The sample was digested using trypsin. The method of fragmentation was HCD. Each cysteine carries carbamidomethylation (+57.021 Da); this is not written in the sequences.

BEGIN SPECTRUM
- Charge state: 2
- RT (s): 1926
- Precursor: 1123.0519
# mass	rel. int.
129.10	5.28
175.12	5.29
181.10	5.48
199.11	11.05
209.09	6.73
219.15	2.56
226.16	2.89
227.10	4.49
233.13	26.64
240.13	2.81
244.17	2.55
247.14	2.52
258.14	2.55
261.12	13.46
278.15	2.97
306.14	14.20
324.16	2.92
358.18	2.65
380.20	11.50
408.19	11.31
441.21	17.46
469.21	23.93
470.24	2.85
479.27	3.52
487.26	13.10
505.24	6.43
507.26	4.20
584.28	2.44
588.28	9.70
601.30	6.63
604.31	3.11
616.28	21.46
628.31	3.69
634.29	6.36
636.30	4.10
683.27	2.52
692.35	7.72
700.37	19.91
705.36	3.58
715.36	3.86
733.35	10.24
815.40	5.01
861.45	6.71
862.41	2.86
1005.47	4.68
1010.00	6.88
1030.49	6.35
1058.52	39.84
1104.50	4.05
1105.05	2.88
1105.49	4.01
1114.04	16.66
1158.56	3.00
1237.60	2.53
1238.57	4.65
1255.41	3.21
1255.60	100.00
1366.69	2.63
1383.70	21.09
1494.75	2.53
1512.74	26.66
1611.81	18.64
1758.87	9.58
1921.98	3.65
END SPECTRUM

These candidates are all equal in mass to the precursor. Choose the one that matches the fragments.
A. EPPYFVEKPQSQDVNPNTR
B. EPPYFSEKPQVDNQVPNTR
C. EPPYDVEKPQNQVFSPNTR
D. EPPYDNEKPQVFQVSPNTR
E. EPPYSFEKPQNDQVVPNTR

The answer is EPPYFVEKPQSQDVNPNTR, option A. Matched ions (b and y): 21 for A, 9 for B, 7 for C, 7 for D and 7 for E.

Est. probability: 99%
Fragment ions: y11 1255.60, y18 2+ 1058.52, y13 1512.74, internal PY-CO 233.13, b4-H2O 469.21, b5-H2O 616.28, y12 1383.70, y6 700.37, y14 1611.81, precursor-H2O 2+ 1114.04, b3-H2O 306.14, internal PY 261.12, y4 487.26, internal PYF 408.19, a2 199.11, b6 733.35, y15 1758.87, y12 2+ 692.35, y17 2+ 1010.00, b2-H2O 209.09, y5 601.30, internal PPYF 505.24, b5 634.29, y9 1030.49, y1 175.12, y7 815.40, y11-NH3 1238.57, b2 227.10, internal PYFV 507.26, internal PYFVE 636.30, y11 2+ 628.31, a6 705.36, internal PPYFV 604.31, y10 1158.56, b3 324.16, internal KP 226.16, b7 862.41, y4-NH3 470.24, internal EK-H2O 240.13, internal PPY 358.18, internal FV-CO 219.15, internal EK 258.14, internal FV 247.14, y5-NH3 584.28